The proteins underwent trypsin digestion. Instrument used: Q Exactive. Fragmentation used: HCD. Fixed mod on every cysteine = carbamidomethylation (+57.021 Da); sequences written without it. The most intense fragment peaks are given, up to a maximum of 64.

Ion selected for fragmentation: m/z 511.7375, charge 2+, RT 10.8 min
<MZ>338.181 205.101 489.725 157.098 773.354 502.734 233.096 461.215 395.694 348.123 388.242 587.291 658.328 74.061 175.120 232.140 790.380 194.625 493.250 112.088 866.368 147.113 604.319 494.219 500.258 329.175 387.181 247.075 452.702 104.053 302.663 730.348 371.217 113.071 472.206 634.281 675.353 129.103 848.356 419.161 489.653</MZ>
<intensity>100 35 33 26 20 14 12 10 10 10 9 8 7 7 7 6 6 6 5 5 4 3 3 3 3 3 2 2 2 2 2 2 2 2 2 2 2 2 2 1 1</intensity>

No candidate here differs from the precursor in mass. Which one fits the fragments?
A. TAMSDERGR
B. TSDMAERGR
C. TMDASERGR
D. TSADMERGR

Chosen: C (TMDASERGR).

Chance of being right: 99%
Peak identities: 338.181 -> y6 2+ | 205.101 -> a2 | 773.354 -> y7-NH3 | 502.734 -> precursor-H2O 2+ | 233.096 -> b2 | 461.215 -> y8 2+ | 395.694 -> y7 2+ | 348.123 -> b3 | 388.242 -> y3 | 587.291 -> y5-NH3 | 658.328 -> y6-NH3 | 74.061 -> a1 | 175.120 -> y1 | 232.140 -> y2 | 790.380 -> y7 | 112.088 -> imm R-NH3 | 604.319 -> y5 | 500.258 -> y4-NH3 | 329.175 -> y6-H2O 2+ | 387.181 -> y7-NH3 2+ | 247.075 -> int(MD) | 452.702 -> y8-NH3 2+ | 104.053 -> imm M | 302.663 -> y5 2+ | 371.217 -> y3-NH3 | 675.353 -> y6 | 848.356 -> b8 | 419.161 -> b4